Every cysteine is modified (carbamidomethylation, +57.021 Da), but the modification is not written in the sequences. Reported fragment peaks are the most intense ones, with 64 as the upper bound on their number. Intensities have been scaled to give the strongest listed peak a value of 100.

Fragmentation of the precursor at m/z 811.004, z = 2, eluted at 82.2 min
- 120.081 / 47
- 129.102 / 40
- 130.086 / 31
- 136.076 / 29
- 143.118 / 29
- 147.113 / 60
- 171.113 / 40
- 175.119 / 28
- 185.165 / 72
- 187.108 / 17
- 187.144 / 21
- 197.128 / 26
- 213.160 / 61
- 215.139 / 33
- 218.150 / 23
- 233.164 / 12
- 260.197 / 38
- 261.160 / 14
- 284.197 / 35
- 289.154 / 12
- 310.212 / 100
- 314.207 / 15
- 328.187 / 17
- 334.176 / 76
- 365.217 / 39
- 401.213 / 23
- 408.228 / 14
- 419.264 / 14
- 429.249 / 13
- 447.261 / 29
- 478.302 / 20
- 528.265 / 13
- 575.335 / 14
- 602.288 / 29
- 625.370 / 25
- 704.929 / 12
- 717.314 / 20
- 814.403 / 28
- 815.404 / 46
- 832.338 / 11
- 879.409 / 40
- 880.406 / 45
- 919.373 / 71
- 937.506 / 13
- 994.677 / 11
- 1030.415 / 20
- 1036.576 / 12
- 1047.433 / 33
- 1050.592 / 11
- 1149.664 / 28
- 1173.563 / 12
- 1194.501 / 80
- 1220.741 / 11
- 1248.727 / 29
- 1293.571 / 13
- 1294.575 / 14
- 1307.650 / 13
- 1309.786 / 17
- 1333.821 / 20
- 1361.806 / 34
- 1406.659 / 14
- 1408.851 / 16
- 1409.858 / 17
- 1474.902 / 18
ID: VLVGEEVRPAVVLIK (prob. 0.99)
PTMs: none
Molecular formula: C75H133N19O20
Explained intensity: 30%
Cleavages seen: 8 of 14
From protein: allantoinase (zgc:103559, A0A8P4GI96)
Species: Dicentrarchus labrax
Neutral mass: 1619.993 Da
Marked peaks: y1 +K (147.113), y2 +I (260.197), y9 (994.677), y12 +GEE (1309.786), y13 +V (1408.851), y13++ (704.929), b2 +VL (213.160), b10 (1050.592), b11 +V (1149.664), b11++ (575.335), b12 +V (1248.727), b13 +L (1361.806), b14 +I (1474.902), y1-H2O (129.102), y1-NH3 (130.086), a2 (185.165), a12 (1220.741), a13 (1333.821), y13 13C (1409.858)

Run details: The sample material stems from Dicentrarchus labrax. Experimental condition: material: liver; time: 85 days of feeding. Proteins were subjected to digestion with trypsin. Recorded on Q Exactive.